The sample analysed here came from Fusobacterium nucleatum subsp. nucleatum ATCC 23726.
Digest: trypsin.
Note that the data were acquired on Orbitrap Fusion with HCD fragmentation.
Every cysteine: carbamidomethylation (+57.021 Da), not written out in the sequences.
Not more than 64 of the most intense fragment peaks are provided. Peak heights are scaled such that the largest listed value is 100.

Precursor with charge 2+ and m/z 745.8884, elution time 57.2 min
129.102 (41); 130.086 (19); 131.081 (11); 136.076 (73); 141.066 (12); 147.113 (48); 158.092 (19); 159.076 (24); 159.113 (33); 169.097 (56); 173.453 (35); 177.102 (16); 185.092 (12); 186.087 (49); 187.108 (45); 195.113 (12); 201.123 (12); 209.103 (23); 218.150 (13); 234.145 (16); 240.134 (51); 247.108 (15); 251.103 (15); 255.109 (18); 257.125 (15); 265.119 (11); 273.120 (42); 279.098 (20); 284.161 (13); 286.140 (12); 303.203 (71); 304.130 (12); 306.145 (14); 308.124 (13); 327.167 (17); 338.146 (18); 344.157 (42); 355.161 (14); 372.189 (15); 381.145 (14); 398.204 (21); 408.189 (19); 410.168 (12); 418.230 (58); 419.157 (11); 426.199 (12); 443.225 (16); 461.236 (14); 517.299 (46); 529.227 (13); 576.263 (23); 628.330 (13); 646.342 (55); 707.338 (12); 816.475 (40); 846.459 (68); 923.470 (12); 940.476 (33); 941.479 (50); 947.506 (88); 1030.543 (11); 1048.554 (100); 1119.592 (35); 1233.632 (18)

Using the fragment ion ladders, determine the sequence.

The uncharged mass of the precursor at m/z 745.8884 (2+) is 1489.762 Da.

y ladder as read from the C-terminus, with water plus a proton (19.018) as the base:
y1 147.113: +128.095 = K
y 303.203: +156.090 = a gap that fits R, or G + V (order open)
y 418.230: +115.027 = D
y 517.299: +99.069 = V
y 646.342: +129.043 = E
y 846.459: +200.117 = a gap that fits L/I + S, or T + V (order open)
y 947.506: +101.047 = T
y 1048.554: +101.048 = T
y 1119.592: +71.038 = A
y 1233.632: +114.040 = N
Remainder from the last y ion to MH+: 257.14 = a gap that fits E + K, or R + T (order open)

The b series is read from the N-terminus and starts from a proton (1.007):
b2 187.108: +186.101 = a gap that fits S + V (order open)
b4 372.189: +185.081 = a gap that fits A + N, or G + Q (order open)
b5 443.225: +71.036 = A

b 187.108 plus y 1233.632 differs from the neutral mass plus two protons by 71.04 = A

Together the steps give [186.101 Da]ANATT[200.117 Da]EVD[156.090 Da]K, with each open stretch written as its mass.

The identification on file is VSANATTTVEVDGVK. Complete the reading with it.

The gap of 186.101 is VS, calculated 186.100.
The gap of 200.117 is TV, calculated 200.116.
The gap of 156.090 is GV, calculated 156.090.
The peptide's calculated mass is 1489.762 Da.

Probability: 99%
Fragment assignments:
* 129.102 = y1-H2O
* 130.086 = y1-NH3
* 131.081 = internal SA-CO
* 141.066 = internal SA-H2O
* 147.113 = y1
* 158.092 = internal AN-CO
* 159.076 = internal SA
* 159.113 = a2
* 169.097 = b2-H2O
* 186.087 = internal AN
* 187.108 = b2
* 201.123 = internal TV
* 240.134 = b3-H2O
* 255.109 = internal SAN-H2O
* 257.125 = internal ANA
* 273.120 = internal SAN
* 303.203 = y3
* 344.157 = internal SANA
* 355.161 = b4-NH3
* 372.189 = b4
* 418.230 = y4
* 426.199 = b5-NH3
* 443.225 = b5
* 517.299 = y5
* 628.330 = y6-H2O
* 646.342 = y6
* 846.459 = y8
* 947.506 = y9
* 1030.543 = y10-H2O
* 1048.554 = y10
* 1119.592 = y11
* 1233.632 = y12